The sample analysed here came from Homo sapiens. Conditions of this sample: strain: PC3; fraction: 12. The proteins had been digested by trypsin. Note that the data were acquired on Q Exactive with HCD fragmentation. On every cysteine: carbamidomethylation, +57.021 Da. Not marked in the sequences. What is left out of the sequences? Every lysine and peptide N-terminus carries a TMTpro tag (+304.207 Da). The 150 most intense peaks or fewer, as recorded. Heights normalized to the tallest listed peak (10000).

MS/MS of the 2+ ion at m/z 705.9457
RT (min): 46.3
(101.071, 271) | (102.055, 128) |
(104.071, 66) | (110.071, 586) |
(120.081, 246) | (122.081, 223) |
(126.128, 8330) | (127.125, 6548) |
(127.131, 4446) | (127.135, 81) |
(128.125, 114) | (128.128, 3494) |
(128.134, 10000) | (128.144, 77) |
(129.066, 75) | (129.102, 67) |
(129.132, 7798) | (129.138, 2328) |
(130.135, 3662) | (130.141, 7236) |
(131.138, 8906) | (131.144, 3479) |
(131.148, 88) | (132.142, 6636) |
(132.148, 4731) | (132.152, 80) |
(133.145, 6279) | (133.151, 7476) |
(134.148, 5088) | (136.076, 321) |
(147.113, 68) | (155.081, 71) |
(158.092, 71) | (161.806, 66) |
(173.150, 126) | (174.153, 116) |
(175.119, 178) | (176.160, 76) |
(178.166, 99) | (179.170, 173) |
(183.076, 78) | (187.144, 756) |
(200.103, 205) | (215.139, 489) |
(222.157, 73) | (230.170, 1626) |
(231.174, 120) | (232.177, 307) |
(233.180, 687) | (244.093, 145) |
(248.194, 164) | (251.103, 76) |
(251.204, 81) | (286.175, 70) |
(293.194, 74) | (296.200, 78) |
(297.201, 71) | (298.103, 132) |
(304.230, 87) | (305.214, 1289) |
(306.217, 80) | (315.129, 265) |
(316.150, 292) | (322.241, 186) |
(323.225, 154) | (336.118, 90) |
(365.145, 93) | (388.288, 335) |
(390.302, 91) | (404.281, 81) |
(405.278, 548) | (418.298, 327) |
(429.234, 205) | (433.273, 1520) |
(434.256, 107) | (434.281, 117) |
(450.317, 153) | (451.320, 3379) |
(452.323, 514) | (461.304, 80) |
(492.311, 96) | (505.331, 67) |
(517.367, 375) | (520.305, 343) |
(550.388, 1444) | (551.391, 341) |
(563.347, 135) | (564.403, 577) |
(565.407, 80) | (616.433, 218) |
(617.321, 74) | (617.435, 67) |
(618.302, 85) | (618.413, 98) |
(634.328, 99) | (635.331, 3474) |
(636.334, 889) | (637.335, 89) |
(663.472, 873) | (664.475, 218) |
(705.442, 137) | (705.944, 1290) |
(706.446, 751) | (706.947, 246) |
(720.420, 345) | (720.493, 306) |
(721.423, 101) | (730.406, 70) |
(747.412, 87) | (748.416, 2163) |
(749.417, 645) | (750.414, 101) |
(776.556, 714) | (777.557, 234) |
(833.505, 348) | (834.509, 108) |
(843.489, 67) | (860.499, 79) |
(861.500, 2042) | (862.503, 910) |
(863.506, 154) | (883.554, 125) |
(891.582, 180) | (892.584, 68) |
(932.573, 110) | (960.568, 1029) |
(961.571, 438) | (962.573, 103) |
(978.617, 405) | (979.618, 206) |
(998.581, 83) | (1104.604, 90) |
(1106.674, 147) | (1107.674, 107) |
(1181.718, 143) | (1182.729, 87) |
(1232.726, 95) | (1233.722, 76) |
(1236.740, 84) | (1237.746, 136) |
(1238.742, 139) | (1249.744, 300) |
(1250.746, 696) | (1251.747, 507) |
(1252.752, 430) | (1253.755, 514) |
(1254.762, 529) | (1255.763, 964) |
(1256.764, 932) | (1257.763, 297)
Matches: {"QSDLLVK": "99%"}
Modified residues: only the fixed ones
Calculated monoisotopic mass: 1409.8739 Da
Precursor mass error: +2.1 ppm
Bond coverage: 6 of 6
Protein's organism: Homo sapiens
Precursor neutral mass: 1409.877 Da
Residues whose order the peaks leave open: none
Peak assignments: [(101.071, "immonium Q"), (126.128, "tag reporter"), (127.125, "tag reporter"), (127.131, "tag reporter"), (127.135, "tag reporter"), (128.125, "tag reporter"), (128.128, "tag reporter"), (128.134, "tag reporter"), (129.132, "tag reporter"), (129.138, "tag reporter"), (130.135, "tag reporter"), (130.141, "tag reporter"), (131.138, "tag reporter"), (131.144, "tag reporter"), (131.148, "tag reporter"), (132.142, "tag reporter"), (132.148, "tag reporter"), (132.152, "tag reporter"), (133.145, "tag reporter"), (133.151, "tag reporter"), (134.148, "tag reporter"), (305.214, "cleaved tag"), (306.217, "cleaved tag isotope"), (316.150, "int. SDL"), (405.278, "a1"), (429.234, "int. SDLL"), (433.273, "b1"), (434.281, "b1 isotope"), (451.320, "y1"), (452.323, "y1 isotope"), (492.311, "a2"), (520.305, "b2"), (550.388, "y2"), (551.391, "y2 isotope"), (617.321, "b3-H2O"), (618.302, "b3-NH3"), (635.331, "b3"), (636.334, "b3 isotope"), (637.335, "b3 2nd isotope"), (663.472, "y3"), (664.475, "y3 isotope"), (705.944, "parent++"), (706.446, "parent++ isotope"), (706.947, "parent++ 2nd isotope"), (720.420, "a4"), (721.423, "a4 isotope"), (730.406, "b4-H2O"), (748.416, "b4"), (749.417, "b4 isotope"), (776.556, "y4"), (777.557, "y4 isotope"), (833.505, "a5"), (834.509, "a5 isotope"), (843.489, "b5-H2O"), (861.500, "b5"), (862.503, "b5 isotope"), (863.506, "b5 2nd isotope"), (891.582, "y5"), (892.584, "y5 isotope"), (932.573, "a6"), (960.568, "b6"), (961.571, "b6 isotope"), (962.573, "b6 2nd isotope"), (978.617, "y6"), (979.618, "y6 isotope")]